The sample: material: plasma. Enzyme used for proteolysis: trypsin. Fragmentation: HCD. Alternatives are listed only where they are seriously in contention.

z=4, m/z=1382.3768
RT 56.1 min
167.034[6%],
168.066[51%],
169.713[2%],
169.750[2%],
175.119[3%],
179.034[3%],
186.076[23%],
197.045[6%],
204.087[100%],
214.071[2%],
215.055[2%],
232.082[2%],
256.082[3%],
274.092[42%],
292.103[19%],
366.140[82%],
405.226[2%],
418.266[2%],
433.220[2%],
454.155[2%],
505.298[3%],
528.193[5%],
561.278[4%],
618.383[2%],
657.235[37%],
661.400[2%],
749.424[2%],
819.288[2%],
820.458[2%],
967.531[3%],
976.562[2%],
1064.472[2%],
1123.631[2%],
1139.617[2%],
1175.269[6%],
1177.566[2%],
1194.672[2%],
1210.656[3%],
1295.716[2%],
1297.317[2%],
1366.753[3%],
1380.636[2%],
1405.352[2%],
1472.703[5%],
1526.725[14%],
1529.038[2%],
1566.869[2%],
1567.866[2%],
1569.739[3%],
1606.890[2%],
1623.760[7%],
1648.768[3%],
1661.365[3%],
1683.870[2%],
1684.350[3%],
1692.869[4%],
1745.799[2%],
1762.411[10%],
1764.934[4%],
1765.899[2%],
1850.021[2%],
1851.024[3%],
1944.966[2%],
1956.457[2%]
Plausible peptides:
- QLAHQSN(+2344.87)STNIFFSPVSIATAFAMLSLGTK 90%
Bonds covered: 9 of 29; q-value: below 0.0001; Precursor neutral mass: 5525.478 Da; Order not fixed by the main ion series: Q1-S14, P15-I18, T20-A21, L27-K30
Fragment annotation:
y4+: 418.27
y5+: 505.30
y6+: 618.38
y7+: 749.42
y8+: 820.46
y9+: 967.53
y11+: 1139.62
y12+: 1210.66
y16+: 1606.89
b4-NH3+: 433.22
b5-NH3+: 561.28
b10-NH3+: 1064.47
b11-NH3+: 1177.57
HexNAc-2H2O: 168.07
HexNAc-H2O: 186.08
HexNAc: 204.09
NeuAc-H2O: 274.09
NeuAc: 292.10
HexHexNAc: 366.14
Hex2HexNAc: 528.19
HexHexNAcNeuAc: 657.24
Y1++: 1692.87
Y1+Fuc++: 1765.90
Y4++: 1956.46